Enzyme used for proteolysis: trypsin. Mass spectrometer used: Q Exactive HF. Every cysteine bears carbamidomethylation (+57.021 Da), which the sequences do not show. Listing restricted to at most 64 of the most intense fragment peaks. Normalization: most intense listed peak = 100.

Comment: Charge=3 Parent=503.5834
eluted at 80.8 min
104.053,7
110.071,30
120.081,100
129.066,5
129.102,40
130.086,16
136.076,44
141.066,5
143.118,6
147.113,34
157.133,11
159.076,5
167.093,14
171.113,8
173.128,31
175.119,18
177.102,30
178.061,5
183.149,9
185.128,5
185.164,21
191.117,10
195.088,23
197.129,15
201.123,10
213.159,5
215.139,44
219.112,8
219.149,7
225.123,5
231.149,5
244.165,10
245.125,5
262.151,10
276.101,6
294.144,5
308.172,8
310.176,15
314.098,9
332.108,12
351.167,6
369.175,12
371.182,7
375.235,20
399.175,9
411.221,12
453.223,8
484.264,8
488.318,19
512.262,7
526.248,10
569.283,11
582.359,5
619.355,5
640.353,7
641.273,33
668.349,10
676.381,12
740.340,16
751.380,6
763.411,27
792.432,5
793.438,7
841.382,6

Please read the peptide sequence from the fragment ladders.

The neutral mass calculated from the precursor m/z 503.5834 and charge 3+ is 1507.728 Da.

Starting from water plus a proton (19.018), the y series reads from the C-terminus:
y1 147.113: +128.095 = K
y2 310.176: +163.063 = Y
y3 411.221: +101.045 = T
y4 526.248: +115.027 = D
y5 641.273: +115.025 = D
y6 740.340: +99.067 = V
y7 841.382: +101.042 = T
Mass difference, last y ion to MH+: 667.35 = an unresolved gap

b ions in order from the N-terminus, measured from a proton (1.007):
b(n) 399.175: +398.168 = an unresolved gap
b(n) 512.262: +113.087 = L/I
b(n) 569.283: +57.021 = G
b(n) 668.349: +99.066 = V

These singly charged ions give only part of the sequence: [398.168 Da]LGVTVDDTYK. L stands for leucine or isoleucine, which have the same mass.

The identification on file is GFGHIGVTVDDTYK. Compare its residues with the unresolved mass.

398.168: GFGH, 398.170 by calculation
Its calculated mass is 1507.731 Da, and the precursor gives 1507.728.

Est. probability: 99%
Ions assigned: imm. H 110.071 | imm. F 120.081 | y(1)-H2O 129.102 | y(1)-NH3 130.086 | imm. Y 136.076 | internal-IG-CO 143.118 | y(1) 147.113 | internal-GH-CO 167.093 | internal-IG 171.113 | internal-VT-CO 173.128 | a(2) 177.102 | internal-GH 195.088 | internal-VT 201.123 | internal-GHI 308.172 | y(2) 310.176 | internal-DDT-H2O 314.098 | internal-DDT 332.108 | a(4) 371.182 | b(4) 399.175 | y(3) 411.221 | a(5) 484.264 | b(5) 512.262 | y(4) 526.248 | b(6) 569.283 | a(7) 640.353 | y(5) 641.273 | b(7) 668.349 | y(6) 740.340 | b(8)-H2O 751.380 | y(7) 841.382